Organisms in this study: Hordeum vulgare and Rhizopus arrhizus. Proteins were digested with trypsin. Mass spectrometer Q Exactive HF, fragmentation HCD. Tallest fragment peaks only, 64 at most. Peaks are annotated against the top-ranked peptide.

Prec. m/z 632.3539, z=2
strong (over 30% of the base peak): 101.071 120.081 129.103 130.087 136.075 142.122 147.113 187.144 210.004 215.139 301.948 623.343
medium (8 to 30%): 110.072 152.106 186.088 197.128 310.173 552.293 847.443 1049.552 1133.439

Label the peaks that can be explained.
147.113: y1 +K | 310.173: y2 +Y | 552.293: y4 +EL | 623.343: y5 +A | 1049.552: y9 | 215.139: b2 +IT | 129.103: y1-18 | 130.087: y1-17 | 847.443: y7-17 | 197.128: b2-18 | 187.144: a2 | 186.088: GQ internal | 101.071: Imm-Q | 136.075: Imm-Y

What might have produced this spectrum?
ITGQQLAELYK
Posterior probability: 0.99
Other contenders: none

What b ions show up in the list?
b2.

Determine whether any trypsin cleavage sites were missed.
Zero.

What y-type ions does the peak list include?
y1, y2, y4, y5 and y9.